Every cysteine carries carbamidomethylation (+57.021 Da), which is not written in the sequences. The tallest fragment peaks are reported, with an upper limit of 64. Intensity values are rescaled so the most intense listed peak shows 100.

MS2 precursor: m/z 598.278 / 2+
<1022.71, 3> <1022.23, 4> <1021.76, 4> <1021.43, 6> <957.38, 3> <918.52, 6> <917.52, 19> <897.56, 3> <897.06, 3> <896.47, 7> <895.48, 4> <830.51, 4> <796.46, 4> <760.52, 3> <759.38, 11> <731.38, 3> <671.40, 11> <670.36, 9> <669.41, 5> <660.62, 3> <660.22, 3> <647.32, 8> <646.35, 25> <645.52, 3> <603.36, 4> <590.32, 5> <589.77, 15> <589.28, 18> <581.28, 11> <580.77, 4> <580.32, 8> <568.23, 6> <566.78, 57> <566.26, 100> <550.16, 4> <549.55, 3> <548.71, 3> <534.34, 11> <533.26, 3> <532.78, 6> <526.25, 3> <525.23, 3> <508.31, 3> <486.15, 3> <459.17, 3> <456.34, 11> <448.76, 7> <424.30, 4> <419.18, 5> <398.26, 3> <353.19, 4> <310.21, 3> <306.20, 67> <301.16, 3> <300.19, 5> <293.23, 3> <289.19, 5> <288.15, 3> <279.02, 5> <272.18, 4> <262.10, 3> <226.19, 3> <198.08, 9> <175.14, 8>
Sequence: M[Oxidation]MSALGGNKDR 0.75 or MM[Oxidation]SALGGNKDR 0.25
From protein: Uncharacterized protein (AB1Y20_008974, A0AB34K2I1) | Position in protein: 152-162 | Protein's organism: Prymnesium parvum | Measured neutral mass: 1194.541 Da
Peak annotations, taking the likeliest candidate: 646.35 -> y6, 917.52 -> y9, 759.38 -> y7, 175.14 -> y1, 647.32 -> y6 iso1, 918.52 -> y9 iso1, 1021.43 -> b10, 279.02 -> b2, 419.18 -> b4-H2O, 550.16 -> b5, 272.18 -> y2-H2O, 830.51 -> y8, 760.52 -> y7 iso1

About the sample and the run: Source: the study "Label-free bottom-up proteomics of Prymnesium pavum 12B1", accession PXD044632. The sample originates from Prymnesium parvum. The sample: strain: 12B1; material: lyophilized cell pellet; extract: tryptic peptides (urea/SDS lysate). Proteins were digested with trypsin. The fragmentation method was CID, and the measurements were made on Orbitrap Fusion. Fragment masses are of low resolution, good to about 0.5 m/z.